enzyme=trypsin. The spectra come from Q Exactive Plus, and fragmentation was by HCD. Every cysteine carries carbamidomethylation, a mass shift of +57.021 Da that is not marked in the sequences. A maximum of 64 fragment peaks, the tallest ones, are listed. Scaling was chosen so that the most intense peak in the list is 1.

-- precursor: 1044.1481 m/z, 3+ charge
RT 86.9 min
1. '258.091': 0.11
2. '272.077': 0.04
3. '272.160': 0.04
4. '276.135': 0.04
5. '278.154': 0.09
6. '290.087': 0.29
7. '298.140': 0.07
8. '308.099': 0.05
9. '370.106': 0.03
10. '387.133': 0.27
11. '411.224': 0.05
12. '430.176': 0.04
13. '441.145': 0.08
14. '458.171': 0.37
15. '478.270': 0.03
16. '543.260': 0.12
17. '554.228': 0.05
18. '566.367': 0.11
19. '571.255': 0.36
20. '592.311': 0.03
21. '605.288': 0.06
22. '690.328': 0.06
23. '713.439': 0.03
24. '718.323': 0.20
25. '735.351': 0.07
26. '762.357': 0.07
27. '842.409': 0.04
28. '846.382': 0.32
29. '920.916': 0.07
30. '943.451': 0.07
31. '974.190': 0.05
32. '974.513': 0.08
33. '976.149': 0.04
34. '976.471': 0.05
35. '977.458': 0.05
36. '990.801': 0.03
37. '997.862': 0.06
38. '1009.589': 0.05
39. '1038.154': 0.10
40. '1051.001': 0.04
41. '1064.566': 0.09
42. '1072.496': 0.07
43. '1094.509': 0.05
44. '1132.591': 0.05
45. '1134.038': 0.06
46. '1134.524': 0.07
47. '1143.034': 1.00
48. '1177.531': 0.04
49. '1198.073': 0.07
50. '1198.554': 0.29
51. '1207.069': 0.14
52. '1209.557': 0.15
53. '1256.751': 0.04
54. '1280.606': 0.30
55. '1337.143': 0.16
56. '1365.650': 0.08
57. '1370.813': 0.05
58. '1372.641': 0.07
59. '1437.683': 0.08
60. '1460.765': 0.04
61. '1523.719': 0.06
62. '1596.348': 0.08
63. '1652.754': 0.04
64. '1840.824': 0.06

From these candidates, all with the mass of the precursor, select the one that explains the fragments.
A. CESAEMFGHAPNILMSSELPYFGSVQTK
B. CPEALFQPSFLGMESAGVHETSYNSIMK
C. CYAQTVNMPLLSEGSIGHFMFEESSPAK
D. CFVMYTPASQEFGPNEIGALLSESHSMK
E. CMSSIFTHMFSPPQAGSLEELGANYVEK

The answer is B. The b and y ions that match come to 0 for A, 26 for B, 0 for C, 2 for D and 0 for E.

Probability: 99%
Identified fragments: 258.091 is b_2; 276.135 is FQ internal; 278.154 is y_2; 298.140 is PEA internal; 387.133 is b_3; 411.224 is PEAL internal; 430.176 is a_4; 458.171 is b_4; 478.270 is y_4; 543.260 is a_5; 571.255 is b_5; 592.311 is y_5; 605.288 is y_10 2+; 690.328 is a_6; 718.323 is b_6; 762.357 is y_14 2+; 842.409 is y_7; 846.382 is b_7; 920.916 is y_17 2+; 977.458 is y_18 2+; 990.801 is y_27 3+; 1038.154 is precursor-H2O 3+; 1051.001 is y_19 2+; 1072.496 is y_9; 1134.038 is y_21-H2O 2+; 1134.524 is y_21-NH3 2+; 1143.034 is y_21 2+; 1177.531 is b_10; 1198.554 is y_22-NH3 2+; 1207.069 is y_22 2+; 1209.557 is y_10; 1280.606 is y_23 2+; 1337.143 is y_24 2+; 1365.650 is y_12; 1523.719 is y_14; 1652.754 is y_15; 1840.824 is y_17